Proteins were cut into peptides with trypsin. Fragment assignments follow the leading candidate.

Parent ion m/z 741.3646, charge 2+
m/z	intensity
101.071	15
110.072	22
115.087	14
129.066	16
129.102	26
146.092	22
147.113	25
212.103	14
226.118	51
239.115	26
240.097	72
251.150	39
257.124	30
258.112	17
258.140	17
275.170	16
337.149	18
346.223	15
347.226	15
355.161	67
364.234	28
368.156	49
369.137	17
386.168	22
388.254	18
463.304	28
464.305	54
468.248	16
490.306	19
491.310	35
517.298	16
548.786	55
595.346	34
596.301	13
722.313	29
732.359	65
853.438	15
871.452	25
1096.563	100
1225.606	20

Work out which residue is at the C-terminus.
Lysine, written K.

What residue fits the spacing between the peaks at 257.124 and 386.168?
The observed gap, 129.044, agrees with the residue mass of glutamate (E), 129.043.

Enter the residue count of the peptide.
It has 12 residues.

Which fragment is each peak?
a1 101.071 | y1-18 129.102 | y1 147.113 | int(PQ) 226.118 | b2-18 239.115 | b2-17 240.097 | b2 257.124 | y2 275.170 | int(QEP-18) 337.149 | int(QEP) 355.161 | b3-18 368.156 | b3-17 369.137 | b3 386.168 | y3 388.254 | int(PQEL) 468.248 | y4 517.298 | y9^2+ 548.786 | int(PQELQ) 596.301 | b6-18 722.313 | precursor-18^2+ 732.359 | y7-18 853.438 | y7 871.452 | y9 1096.563 | y10 1225.606

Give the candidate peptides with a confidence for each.
QQEPQEPQELQK
Confidence in the match: 99%
Close rivals: -

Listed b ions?
b2 and b3.

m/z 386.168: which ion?
Ion b3 is the peak at m/z 386.168: the first 3 residues (QQE), charge 1+.